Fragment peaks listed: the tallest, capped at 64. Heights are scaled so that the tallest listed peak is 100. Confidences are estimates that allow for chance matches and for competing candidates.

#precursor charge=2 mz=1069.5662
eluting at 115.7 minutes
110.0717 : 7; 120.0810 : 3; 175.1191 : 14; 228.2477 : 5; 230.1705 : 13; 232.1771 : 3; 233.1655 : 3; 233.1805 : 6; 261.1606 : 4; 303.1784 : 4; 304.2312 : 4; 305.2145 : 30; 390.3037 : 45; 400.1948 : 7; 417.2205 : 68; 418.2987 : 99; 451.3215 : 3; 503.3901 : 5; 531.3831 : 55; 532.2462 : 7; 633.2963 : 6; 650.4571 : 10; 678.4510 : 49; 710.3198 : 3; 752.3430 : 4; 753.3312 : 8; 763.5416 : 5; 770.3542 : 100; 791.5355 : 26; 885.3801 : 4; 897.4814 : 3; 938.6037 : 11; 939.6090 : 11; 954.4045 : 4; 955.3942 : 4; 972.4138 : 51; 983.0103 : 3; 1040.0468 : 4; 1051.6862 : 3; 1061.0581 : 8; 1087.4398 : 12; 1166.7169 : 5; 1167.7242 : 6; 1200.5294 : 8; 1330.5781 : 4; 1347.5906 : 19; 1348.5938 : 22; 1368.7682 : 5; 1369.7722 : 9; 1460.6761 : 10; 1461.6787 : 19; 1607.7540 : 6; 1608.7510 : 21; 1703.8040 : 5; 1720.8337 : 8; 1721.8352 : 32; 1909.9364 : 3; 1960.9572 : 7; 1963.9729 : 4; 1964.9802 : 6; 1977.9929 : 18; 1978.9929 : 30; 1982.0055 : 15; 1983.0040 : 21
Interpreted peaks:
175.1191,y1 +R
303.1784,y2 +Q
417.2205,y3 +N
532.2462,y4 +D
633.2963,y5 +T
770.3542,y6 +H
885.3801,y7 +D
972.4138,y8 +S
1087.4398,y9 +D
1200.5294,y10 +I
1347.5906,y11 +F
1460.6761,y12 +I
1607.7540,y13 +F
1720.8337,y14 +L
418.2987,b1 +(tmtpro)-I
531.3831,b2 +L
678.4510,b3 +F
791.5355,b4 +I
938.6037,b5 +F
1051.6862,b6 +I
1166.7169,b7 +D
1368.7682,b9 +SD
400.1948,y3-17
752.3430,y6-18
753.3312,y6-17
954.4045,y8-18
955.3942,y8-17
1330.5781,y11-17
1703.8040,y14-17
390.3037,a1
503.3901,a2
650.4571,a3
763.5416,a4
1061.0581,precursor-17^2
233.1655,internal LF-28
261.1606,internal LF
110.0717,immonium H
120.0810,immonium F
305.2145,cleaved tag
939.6090,b5+i
1167.7242,b7+i
1348.5938,y11+i
Proposed peptide: (tmtpro)-ILFIFIDSDHTDNQR
Estimated confidence: confident
Modifications: a TMTpro tag on the N-terminus
Mass error: +2.3 ppm
Backbone bonds with an ion: 14 of 14
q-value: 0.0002
Protein: Protein disulfide-isomerase (P4HB, P07237)
Location: 286-300
Species: Homo sapiens

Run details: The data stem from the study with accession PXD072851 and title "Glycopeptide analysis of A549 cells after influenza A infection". The digesting enzyme was trypsin. Precursor fragmentation: HCD.